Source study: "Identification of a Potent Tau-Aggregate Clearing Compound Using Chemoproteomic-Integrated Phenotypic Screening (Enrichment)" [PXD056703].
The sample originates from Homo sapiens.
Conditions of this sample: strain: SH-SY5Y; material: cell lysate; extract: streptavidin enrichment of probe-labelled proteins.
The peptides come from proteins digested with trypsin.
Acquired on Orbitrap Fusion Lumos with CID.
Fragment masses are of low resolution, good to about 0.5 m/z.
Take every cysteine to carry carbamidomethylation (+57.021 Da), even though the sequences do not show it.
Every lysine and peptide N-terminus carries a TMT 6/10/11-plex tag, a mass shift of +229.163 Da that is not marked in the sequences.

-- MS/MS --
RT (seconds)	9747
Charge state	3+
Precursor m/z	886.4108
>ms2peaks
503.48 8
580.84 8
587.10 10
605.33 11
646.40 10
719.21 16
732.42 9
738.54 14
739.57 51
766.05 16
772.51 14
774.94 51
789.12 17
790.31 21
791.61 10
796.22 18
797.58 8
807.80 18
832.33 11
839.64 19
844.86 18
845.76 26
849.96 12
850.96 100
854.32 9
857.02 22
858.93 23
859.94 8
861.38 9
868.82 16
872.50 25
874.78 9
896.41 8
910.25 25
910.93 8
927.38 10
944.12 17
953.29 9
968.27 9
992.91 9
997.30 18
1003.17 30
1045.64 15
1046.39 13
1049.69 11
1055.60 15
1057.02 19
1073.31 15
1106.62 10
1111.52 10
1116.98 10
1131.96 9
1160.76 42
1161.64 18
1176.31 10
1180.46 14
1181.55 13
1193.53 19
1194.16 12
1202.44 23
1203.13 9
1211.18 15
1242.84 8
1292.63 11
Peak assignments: 839.64 [y_7], 896.41 [y_8], 1045.64 [b_6], 739.57 [b_10^2], 774.94 [b_11^2], 832.33 [b_12^2], 910.25 [b_14^2], 1003.17 [b_15^2], 1211.18 [b_19^2], 1160.76 [b_7 or b_18^2]
Putative peptide: VYINYYDMN(deam)AANVGWNNSTFA - 50%; alternatively VYIN(deam)YYDMNAANVGWNNSTFA - 25%
The peaks do not settle the modification site.
Precursor neutral mass: 2656.211 Da